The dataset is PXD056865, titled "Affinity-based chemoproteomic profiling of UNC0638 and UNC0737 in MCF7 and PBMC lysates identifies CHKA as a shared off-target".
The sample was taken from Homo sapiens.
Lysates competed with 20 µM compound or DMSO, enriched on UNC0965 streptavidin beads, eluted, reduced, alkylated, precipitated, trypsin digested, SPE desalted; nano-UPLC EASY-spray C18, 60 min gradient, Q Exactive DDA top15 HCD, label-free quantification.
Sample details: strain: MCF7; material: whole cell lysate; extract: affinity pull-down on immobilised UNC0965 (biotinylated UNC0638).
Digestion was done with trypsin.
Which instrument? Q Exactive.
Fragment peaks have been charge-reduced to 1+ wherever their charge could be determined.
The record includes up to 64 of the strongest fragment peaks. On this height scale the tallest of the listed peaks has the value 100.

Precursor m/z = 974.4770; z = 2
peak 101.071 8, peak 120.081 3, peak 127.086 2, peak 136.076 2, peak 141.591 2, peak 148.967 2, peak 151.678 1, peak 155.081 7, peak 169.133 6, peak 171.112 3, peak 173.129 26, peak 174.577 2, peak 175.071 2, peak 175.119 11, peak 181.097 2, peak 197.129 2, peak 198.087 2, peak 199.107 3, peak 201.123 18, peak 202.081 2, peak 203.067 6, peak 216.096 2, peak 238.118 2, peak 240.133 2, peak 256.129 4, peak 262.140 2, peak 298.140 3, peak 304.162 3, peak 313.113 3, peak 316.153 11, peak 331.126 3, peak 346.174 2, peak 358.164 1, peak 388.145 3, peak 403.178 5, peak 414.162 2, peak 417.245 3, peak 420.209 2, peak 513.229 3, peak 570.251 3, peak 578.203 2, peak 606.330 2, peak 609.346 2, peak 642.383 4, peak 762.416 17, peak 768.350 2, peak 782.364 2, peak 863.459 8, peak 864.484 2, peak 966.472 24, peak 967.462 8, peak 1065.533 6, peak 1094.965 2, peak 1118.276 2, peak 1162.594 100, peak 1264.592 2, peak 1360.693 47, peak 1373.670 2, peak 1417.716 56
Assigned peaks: 175.119 [y1+] | 304.162 [y2+] | 417.245 [y3+] | 762.416 [y6+] | 863.459 [y7+] | 966.472 [y8+] | 1065.533 [y9+] | 1162.594 [y10+] | 1360.693 [y12+] | 1417.716 [y13+] | 201.123 [b2+] | 316.153 [b3+] | 403.178 [b4+] | 298.140 [b3-H2O+] | 513.229 [b5-H2O+] | 570.251 [b6-H2O+] | 768.350 [b8-H2O+] | 173.129 [a2+] | 127.086 [int GP-CO] | 155.081 [int GP] | 169.133 [int PV-CO] | 171.112 [int PT-CO] | 175.071 [int DS-CO] | 181.097 [int PT-H2O] | 197.129 [int PV] | 198.087 [int SQ-H2O] | 199.107 [int PT] | 203.067 [int DS] | 216.096 [int SQ] | 238.118 [int GPT-H2O] | 256.129 [int GPT] | 313.113 [int DSQ-H2O] | 331.126 [int DSQ] | 346.174 [int PTF] | 388.145 [int DSQG] | 101.071 [immonium Q] | 120.081 [immonium F]
Candidates:
* TVDSQGPTPVCTPTFLER (confidence 0.99)
Modified residues: none | Molecular formula: C84H134N22O29S | Monoisotopic mass: 1946.9408 Da | Error: -0.7 ppm | Intensity explained: 89% | Bonds covered: 13 of 17 | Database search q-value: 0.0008 | Protein match: MKI67 FHA domain-interacting nucleolar phosphoprotein (NIFK, Q9BYG3) | Location: 227-244 | Species: Homo sapiens | Neutral mass: 1946.939 Da | Order taken from the database: T1-V2, P7-T8, P13-F15